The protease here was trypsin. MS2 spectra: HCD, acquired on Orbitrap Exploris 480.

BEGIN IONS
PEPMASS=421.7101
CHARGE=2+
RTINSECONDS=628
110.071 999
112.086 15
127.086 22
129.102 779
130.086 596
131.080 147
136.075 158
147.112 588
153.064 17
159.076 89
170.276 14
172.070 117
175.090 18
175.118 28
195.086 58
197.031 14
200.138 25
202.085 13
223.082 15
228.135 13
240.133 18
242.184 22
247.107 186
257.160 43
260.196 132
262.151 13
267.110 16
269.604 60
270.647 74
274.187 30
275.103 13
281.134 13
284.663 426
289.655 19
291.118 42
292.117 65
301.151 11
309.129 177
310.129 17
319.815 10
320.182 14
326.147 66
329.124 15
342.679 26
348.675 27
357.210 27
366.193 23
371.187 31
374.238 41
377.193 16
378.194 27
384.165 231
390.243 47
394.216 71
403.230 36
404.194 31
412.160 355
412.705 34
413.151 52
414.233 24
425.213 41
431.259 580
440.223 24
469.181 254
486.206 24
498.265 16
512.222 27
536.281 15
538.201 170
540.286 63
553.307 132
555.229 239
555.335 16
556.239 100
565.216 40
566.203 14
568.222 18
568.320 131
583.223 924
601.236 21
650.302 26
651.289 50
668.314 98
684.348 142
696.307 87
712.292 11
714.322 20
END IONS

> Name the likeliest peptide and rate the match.
(-18.01)-EYHGNIK, probable

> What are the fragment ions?
m/z 110.071: Imm-H
m/z 129.102: y(1)-H2O
m/z 130.086: y(1)-NH3
m/z 136.075: Imm-Y
m/z 147.112: y(1)
m/z 172.070: internal GN
m/z 195.086: internal HG
m/z 200.138: internal NI-CO
m/z 228.135: internal NI
m/z 242.184: y(2)-H2O
m/z 247.107: a(2)
m/z 260.196: y(2)
m/z 275.103: b(2)
m/z 284.663: y(5)^2+
m/z 292.117: b(5)^2+
m/z 309.129: internal HGN
m/z 357.210: y(3)-NH3
m/z 366.193: y(6)^2+
m/z 374.238: y(3)
m/z 384.165: a(3)
m/z 412.160: b(3)
m/z 412.705: prec-H2O^2+
m/z 414.233: y(4)-NH3
m/z 431.259: y(4)
m/z 469.181: b(4)
m/z 555.229: a(5)
m/z 565.216: b(5)-H2O
m/z 568.320: y(5)
m/z 583.223: b(5)
m/z 668.314: a(6)
m/z 696.307: b(6)

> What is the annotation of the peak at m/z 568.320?
The peak at m/z 568.320 is y(5): the last 5 residues (HGNIK), charge 1+.

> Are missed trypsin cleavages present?
Zero.

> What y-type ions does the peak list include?
y1, y2, y3, y4, y5 and y6.

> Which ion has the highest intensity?
Peak m/z 110.071 -> Imm-H: the immonium ion of histidine.